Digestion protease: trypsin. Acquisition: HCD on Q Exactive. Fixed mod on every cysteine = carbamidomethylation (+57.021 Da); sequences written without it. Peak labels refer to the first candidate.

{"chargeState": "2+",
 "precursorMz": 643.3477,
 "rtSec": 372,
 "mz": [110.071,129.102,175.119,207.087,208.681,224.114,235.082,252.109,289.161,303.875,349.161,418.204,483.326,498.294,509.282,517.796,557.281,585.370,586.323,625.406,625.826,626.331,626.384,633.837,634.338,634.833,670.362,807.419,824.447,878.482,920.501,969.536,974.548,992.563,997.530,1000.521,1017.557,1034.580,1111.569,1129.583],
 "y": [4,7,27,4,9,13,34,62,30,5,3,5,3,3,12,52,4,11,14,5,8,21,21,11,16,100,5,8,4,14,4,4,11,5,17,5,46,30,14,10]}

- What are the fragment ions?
  y(1) = 175.119 | y(2) = 289.161 | y(3) = 418.204 | y(6) = 824.447 | y(8) = 1034.580 | y(8)^2 = 517.796 | y(9)^2 = 586.323 | b(2) = 252.109 | b(3) = 349.161 | b(8) = 997.530 | b(9) = 1111.569 | y(4)-NH3 = 557.281 | y(5)-NH3 = 670.362 | y(6)-NH3 = 807.419 | y(7)-NH3 = 920.501 | y(8)-NH3 = 1017.557 | y(8)-NH3^2 = 509.282 | b(2)-NH3 = 235.082 | a(2) = 224.114 | a(8) = 969.536 | p-H2O^2 = 634.338 | p-NH3^2 = 634.833 | imm(H) = 110.071

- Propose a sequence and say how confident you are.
  NHPLHIRENR (secure)

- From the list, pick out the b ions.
  b2, b3, b8 and b9.

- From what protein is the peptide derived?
  2-hydroxyacyl-CoA lyase 2 (ILVBL, A1L0T0), residues 328 to 337.

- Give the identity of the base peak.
  For m/z 634.833, the assignment is p-NH3^2: the whole peptide after loss of ammonia.

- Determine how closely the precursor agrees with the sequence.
  Error in ppm: +0.7 (calculated m/z 643.3473).